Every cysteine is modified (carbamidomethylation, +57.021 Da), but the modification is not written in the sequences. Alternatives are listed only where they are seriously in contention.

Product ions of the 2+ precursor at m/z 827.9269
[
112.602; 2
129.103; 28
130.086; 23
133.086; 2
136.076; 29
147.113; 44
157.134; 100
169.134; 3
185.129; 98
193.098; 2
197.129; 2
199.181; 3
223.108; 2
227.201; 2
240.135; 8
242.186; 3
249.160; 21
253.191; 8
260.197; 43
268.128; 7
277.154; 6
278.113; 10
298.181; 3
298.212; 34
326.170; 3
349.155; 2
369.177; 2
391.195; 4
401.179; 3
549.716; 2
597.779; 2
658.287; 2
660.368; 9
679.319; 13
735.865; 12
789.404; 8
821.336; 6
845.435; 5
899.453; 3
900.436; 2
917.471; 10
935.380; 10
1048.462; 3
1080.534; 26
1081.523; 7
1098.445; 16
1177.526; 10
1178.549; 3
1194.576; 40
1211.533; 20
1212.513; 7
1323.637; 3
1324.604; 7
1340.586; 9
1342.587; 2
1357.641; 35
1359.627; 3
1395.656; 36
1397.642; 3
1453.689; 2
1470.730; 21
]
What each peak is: {"129.103": "y1-H2O", "130.086": "y1-NH3", "136.076": "immonium Y", "147.113": "y1", "157.134": "a2", "185.129": "b2", "242.186": "y2-H2O", "249.160": "LY-CO internal", "260.197": "y2", "277.154": "LY internal", "278.113": "YN internal", "298.212": "b3", "391.195": "LYN internal", "401.179": "RED internal", "660.368": "y5", "679.319": "y10^2", "735.865": "y11^2", "789.404": "y6", "899.453": "y7-H2O", "900.436": "y7-NH3", "917.471": "y7", "1080.534": "y8", "1194.576": "y9", "1357.641": "y10", "1395.656": "b11", "1453.689": "y11-NH3", "1470.730": "y11"}
Best hit: AILYNYQEREDIK (confidence 99%)
Mods: none | Molecular formula: C74H115N19O24 | Precursor mass error: +1.8 ppm | Bonds covered: 9 of 12 | Species: Canis lupus | Observed mass: 1653.839 Da | Residues whose order the peaks leave open: A1-I2, R9-D11

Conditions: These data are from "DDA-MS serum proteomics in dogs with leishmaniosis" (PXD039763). The sample was taken from Canis lupus familiaris. Experimental condition: material: serum; extract: SCX elution 100 mM NH4HCO3. enzyme=trypsin. Measurements were performed with Q Exactive as the instrument.